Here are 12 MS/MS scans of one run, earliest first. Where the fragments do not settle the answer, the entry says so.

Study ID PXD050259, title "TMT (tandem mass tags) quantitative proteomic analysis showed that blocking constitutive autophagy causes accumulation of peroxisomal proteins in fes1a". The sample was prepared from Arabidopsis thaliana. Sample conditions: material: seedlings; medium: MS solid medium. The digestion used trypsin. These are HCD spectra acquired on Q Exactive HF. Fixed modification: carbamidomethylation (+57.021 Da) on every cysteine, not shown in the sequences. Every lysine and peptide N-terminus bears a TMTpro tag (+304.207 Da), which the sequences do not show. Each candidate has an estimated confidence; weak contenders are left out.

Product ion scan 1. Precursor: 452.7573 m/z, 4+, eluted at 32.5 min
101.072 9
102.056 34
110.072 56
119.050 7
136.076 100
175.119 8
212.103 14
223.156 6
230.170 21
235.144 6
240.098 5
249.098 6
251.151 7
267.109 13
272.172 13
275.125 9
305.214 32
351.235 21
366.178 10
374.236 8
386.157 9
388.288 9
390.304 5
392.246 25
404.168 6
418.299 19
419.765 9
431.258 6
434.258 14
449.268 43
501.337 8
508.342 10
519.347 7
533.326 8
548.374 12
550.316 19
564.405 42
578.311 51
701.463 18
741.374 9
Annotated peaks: 564.405 [y2+], 701.463 [y3+], 351.235 [y3++], 419.765 [y4++], 392.246 [b1+], 449.268 [b2+], 578.311 [b3+], 741.374 [b4+], 431.258 [b2-H2O+], 550.316 [a3+], 223.156 [internal-HL-CO], 249.098 [internal-EH-H2O], 251.151 [internal-HL], 267.109 [internal-EH], 275.125 [internal-HH], 366.178 [internal-VEH], 386.157 [internal-EHH-H2O], 404.168 [internal-EHH], 102.056 [imm E], 110.072 [imm H], 136.076 [imm Y], 305.214 [cleaved tag]
Proposed sequence: SGEYVEHHLK at M+1
Confidence: 0.99
Cleavages seen: 7 of 9 | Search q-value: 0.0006 | Order not shown by the fragments: V5-E6, L9-K10

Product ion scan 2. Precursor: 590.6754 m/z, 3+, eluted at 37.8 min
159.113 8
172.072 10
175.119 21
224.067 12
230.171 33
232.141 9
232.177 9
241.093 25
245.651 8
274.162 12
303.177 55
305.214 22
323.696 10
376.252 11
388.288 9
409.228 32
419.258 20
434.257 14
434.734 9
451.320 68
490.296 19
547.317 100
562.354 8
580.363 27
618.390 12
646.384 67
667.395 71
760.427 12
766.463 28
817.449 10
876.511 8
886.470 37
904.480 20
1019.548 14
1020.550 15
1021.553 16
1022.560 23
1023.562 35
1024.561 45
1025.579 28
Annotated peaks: 451.320 [y1+], 580.363 [y2+], 667.395 [y3+], 766.463 [y4+], 419.258 [b1+], 490.296 [b2+], 547.317 [b3+], 646.384 [b4+], 760.427 [b5+], 817.449 [b6+], 904.480 [b7+], 562.354 [y2-H2O+], 886.470 [b7-H2O+], 618.390 [a4+], 172.072 [internal-NG], 305.214 [cleaved tag]
Proposed sequence: NAGVNGSVVSEK at M+1
Confidence: 0.99
Cleavages seen: 11 of 11 | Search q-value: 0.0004 | Order not shown by the fragments: none

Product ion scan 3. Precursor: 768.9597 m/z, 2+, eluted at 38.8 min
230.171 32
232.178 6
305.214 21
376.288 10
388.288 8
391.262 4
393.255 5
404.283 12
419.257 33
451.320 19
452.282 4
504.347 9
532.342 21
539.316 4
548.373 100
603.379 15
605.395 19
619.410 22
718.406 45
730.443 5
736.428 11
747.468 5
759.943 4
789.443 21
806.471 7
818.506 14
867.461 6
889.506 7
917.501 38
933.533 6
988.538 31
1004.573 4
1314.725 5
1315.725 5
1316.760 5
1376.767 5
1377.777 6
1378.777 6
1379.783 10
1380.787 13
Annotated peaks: 451.320 [y1+], 548.373 [y2+], 619.410 [y3+], 747.468 [y4+], 818.506 [y5+], 933.533 [y6+], 1004.573 [y7+], 419.257 [b1+], 532.342 [b2+], 603.379 [b3+], 718.406 [b4+], 789.443 [b5+], 917.501 [b6+], 988.538 [b7+], 730.443 [y4-NH3+], 391.262 [a1+], 504.347 [a2+], 889.506 [a6+], 759.943 [precursor-NH3++], 305.214 [cleaved tag]
Proposed sequence: NLADAQAPK at M+1
Confidence: 0.99
Cleavages seen: 8 of 8 | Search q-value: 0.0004 | Order not shown by the fragments: none

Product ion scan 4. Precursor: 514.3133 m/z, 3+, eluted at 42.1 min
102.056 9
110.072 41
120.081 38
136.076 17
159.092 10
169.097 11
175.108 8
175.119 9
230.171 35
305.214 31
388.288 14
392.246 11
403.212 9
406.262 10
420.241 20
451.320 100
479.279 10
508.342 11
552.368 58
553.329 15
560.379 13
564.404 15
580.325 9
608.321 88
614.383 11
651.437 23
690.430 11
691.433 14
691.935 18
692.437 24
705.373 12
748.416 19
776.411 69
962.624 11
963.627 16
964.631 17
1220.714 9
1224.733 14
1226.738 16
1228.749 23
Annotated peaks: 451.320 [y1+], 552.368 [y2+], 651.437 [y3+], 392.246 [b1+], 479.279 [b2+], 608.321 [b3+], 705.373 [b4+], 776.411 [b5+], 580.325 [a3+], 748.416 [a5+], 169.097 [internal-PA], 102.056 [imm E], 305.214 [cleaved tag]
Proposed sequence: SSEPAIVTK at M+1
Confidence: 0.99
Cleavages seen: 8 of 8 | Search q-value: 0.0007 | Order not shown by the fragments: none

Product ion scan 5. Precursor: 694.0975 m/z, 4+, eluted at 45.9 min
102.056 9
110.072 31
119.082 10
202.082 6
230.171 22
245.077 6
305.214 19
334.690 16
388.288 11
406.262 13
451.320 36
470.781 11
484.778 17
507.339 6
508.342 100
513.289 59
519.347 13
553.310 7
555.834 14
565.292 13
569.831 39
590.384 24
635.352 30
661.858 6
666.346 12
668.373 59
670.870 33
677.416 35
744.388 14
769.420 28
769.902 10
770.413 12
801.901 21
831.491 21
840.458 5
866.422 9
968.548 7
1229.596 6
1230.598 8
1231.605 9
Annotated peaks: 451.320 [y1+], 508.342 [y2+], 668.373 [y3+], 334.690 [y3++], 769.420 [y4+], 840.458 [y5+], 406.262 [b1+], 519.347 [b2+], 590.384 [b3+], 677.416 [b4+], 831.491 [b6+], 968.548 [b7+], 484.778 [b7++], 513.289 [b8++], 569.831 [b9++], 635.352 [b10++], 670.870 [b11++], 744.388 [b12++], 801.901 [b13++], 866.422 [b14++], 202.082 [internal-SN], 245.077 [internal-DE], 102.056 [imm E], 110.072 [imm H], 305.214 [cleaved tag]
Proposed sequence: TIASPGHGIMAM(+15.99)DESNATCGK at M+1
Confidence: 0.95
Cleavages seen: 18 of 20 | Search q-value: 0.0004 | Order not shown by the fragments: P5-G6, S15-N16

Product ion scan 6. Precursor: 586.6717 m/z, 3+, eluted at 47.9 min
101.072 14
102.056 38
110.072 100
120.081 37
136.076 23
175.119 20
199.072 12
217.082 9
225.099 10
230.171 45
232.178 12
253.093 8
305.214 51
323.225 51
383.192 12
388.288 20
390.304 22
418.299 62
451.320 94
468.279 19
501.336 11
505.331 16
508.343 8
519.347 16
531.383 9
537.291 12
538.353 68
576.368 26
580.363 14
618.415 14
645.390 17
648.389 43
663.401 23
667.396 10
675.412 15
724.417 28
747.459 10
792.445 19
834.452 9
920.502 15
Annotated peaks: 451.320 [y1+], 580.363 [y2+], 667.396 [y3+], 724.417 [y4+], 418.299 [b1+], 505.331 [b2+], 576.368 [b3+], 663.401 [b4+], 792.445 [b5+], 920.502 [b6+], 645.390 [b4-H2O+], 390.304 [a1+], 101.072 [imm Q], 102.056 [imm E], 305.214 [cleaved tag]
Proposed sequence: LSASEQLGSEK at M+1
Confidence: 0.99
Cleavages seen: 10 of 10 | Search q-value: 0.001 | Order not shown by the fragments: none

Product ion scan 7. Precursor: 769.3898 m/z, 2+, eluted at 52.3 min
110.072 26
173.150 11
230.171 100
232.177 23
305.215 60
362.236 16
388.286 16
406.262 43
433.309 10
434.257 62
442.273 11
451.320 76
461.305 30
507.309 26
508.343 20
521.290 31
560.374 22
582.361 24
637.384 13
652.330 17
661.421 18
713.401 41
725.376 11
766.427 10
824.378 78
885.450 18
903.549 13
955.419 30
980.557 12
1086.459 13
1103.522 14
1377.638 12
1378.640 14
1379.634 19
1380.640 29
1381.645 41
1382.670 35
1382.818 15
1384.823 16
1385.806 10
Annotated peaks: 451.320 [y1+], 582.361 [y2+], 713.401 [y3+], 885.450 [y5+], 1103.522 [y7+], 434.257 [b1+], 521.290 [b2+], 652.330 [b3+], 824.378 [b5+], 955.419 [b6+], 1086.459 [b7+], 433.309 [y1-H2O+], 406.262 [a1+], 305.215 [cleaved tag]
Proposed sequence: ESMGDMMK at M+1
Confidence: 0.99
Cleavages seen: 6 of 7 | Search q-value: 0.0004 | From protein: V-type proton ATPase subunit D (VHA-D, Q9XGM1) | Order not shown by the fragments: G4-D5

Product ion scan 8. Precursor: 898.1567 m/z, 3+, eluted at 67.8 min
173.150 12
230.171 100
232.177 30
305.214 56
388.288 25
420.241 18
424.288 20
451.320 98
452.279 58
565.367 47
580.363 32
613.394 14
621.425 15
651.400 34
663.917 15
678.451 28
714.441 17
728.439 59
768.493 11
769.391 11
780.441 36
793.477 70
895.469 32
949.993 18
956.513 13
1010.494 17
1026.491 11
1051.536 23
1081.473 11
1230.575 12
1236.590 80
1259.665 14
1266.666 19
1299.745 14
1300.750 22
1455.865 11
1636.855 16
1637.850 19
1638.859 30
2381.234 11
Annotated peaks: 451.320 [y1+], 580.363 [y2+], 651.400 [y3+], 780.441 [y4+], 895.469 [y5+], 1010.494 [y6+], 1236.590 [y8+], 949.993 [y11++], 452.279 [b1+], 565.367 [b2+], 678.451 [b3+], 793.477 [b4+], 613.394 [b5++], 663.917 [b6++], 1455.865 [b7+], 728.439 [b7++], 956.513 [b11++], 424.288 [a1+], 305.214 [cleaved tag]
Proposed sequence: FLLDKTEPEDDEAEK at M+1
Confidence: 0.99
Cleavages seen: 13 of 14 | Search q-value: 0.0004 | Order not shown by the fragments: P8-E9

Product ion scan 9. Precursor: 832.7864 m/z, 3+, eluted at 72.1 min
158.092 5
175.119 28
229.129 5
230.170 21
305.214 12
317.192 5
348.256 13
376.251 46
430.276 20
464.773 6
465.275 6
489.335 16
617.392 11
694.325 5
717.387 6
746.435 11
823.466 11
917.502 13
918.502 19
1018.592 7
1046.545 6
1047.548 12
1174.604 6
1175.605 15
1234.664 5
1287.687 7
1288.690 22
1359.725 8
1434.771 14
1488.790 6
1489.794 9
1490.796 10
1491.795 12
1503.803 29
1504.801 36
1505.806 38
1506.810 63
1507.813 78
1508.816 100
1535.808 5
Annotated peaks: 694.325 [b10++], 1434.771 [y12-H2O+], 305.214 [cleaved tag]
Proposed sequence: FLEDHPGGDDVLLSSTGK at M+1
Confidence: 0.60

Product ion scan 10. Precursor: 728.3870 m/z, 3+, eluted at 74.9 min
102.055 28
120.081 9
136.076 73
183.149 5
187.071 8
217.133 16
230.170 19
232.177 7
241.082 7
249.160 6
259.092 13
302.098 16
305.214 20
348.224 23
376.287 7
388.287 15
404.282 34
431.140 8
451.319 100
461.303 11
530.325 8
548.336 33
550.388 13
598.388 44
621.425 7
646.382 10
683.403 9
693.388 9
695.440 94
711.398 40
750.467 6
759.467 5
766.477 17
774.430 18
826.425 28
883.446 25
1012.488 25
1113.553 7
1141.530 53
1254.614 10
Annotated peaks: 451.319 [y1+], 598.388 [y2+], 695.440 [y3+], 348.224 [y3++], 766.477 [y4+], 404.282 [b1+], 461.303 [b2+], 548.336 [b3+], 711.398 [b4+], 826.425 [b5+], 883.446 [b6+], 1012.488 [b7+], 1141.530 [b8+], 1254.614 [b9+], 530.325 [b3-H2O+], 693.388 [b4-H2O+], 376.287 [a1+], 683.403 [a4+], 187.071 [internal-GE], 241.082 [internal-EE-H2O], 259.092 [internal-EE], 302.098 [internal-N(+0.98)GE], 431.140 [internal-N(+0.98)GEE], 102.055 [imm E], 120.081 [imm F], 136.076 [imm Y], 305.214 [cleaved tag]
Proposed sequence: VGSYN(+0.98)GEEIYAPFK
Confidence: 0.99
Cleavages seen: 13 of 13 | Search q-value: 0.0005 | Order not shown by the fragments: none

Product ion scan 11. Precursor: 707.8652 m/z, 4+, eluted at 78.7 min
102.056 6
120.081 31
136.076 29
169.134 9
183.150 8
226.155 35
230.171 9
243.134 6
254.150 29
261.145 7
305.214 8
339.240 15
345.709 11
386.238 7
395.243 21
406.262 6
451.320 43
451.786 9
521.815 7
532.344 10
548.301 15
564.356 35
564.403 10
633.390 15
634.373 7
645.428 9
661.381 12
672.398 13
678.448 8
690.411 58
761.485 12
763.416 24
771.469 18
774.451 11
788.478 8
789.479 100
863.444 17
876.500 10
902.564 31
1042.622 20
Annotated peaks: 451.320 [y1+], 564.403 [y2+], 678.448 [y3+], 548.301 [b3+], 661.381 [b4+], 863.444 [b6+], 789.479 [y4-NH3+], 395.243 [y4-NH3++], 633.390 [a4+], 102.056 [imm E], 120.081 [imm F], 136.076 [imm Y], 305.214 [cleaved tag]
Proposed sequence: ADGLSDFDTYIMETTGQNLK at M+1
Confidence: 0.90
Cleavages seen: 6 of 19 | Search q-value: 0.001 | Order not shown by the fragments: A1-G3, S5-D6, F7-Q17

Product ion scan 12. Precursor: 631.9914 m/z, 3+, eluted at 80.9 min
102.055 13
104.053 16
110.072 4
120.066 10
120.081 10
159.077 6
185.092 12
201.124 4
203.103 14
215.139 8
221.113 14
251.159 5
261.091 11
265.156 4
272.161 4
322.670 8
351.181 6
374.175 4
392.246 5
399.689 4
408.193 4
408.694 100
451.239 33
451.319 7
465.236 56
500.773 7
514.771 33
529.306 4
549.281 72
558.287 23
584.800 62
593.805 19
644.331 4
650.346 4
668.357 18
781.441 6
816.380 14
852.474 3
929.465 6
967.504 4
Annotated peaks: 120.066 [y1+], 221.113 [y2+], 392.246 [b1+], 529.306 [b2+], 265.156 [b2++], 644.331 [b3+], 322.670 [b3++], 351.181 [b4++], 816.380 [b5+], 408.694 [b5++], 929.465 [b6+], 465.236 [b6++], 514.771 [b7++], 558.287 [b8++], 593.805 [b9++], 650.346 [b10++], 102.055 [y1-H2O+], 203.103 [y2-H2O+], 399.689 [b5-H2O++], 549.281 [b8-H2O++], 584.800 [b9-H2O++], 159.077 [internal-SA], 215.139 [internal-LT], 261.091 [internal-ME], 272.161 [internal-SAI], 374.175 [internal-IME], 104.053 [imm M], 110.072 [imm H]
Proposed sequence: SHDGDIVSAIMELTT at M+1
Confidence: 0.99
Cleavages seen: 12 of 14 | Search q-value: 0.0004 | Order not shown by the fragments: M11-L13